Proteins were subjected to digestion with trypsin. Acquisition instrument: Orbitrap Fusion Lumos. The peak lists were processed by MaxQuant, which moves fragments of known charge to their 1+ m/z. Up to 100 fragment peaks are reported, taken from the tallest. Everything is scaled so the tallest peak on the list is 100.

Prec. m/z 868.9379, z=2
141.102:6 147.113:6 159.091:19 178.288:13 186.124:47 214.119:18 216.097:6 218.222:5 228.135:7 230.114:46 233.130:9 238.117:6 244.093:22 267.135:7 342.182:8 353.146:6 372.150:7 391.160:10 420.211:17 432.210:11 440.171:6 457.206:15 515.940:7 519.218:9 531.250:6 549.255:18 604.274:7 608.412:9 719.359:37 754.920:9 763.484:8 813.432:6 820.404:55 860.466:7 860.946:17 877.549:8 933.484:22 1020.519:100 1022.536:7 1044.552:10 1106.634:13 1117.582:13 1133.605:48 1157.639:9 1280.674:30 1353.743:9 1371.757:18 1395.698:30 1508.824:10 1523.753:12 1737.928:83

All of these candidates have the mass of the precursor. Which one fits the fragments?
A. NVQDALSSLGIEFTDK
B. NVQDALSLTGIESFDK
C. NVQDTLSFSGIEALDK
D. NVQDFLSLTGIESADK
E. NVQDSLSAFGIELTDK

Option D: NVQDFLSLTGIESADK.

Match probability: 99%
Fragment annotation: {"y1": 147.113, "a2": 186.124, "b2": 214.119, "int QD-CO": 216.097, "int VQ": 228.135, "int QD": 244.093, "b3": 342.182, "int QDF": 391.160, "y4": 420.211, "b4-NH3": 440.171, "b4": 457.206, "y5-H2O": 531.250, "y5": 549.255, "b5": 604.274, "y7": 719.359, "y8": 820.404, "y9": 933.484, "y10": 1020.519, "y11": 1133.605, "y12": 1280.674, "y13": 1395.698, "y14": 1523.753}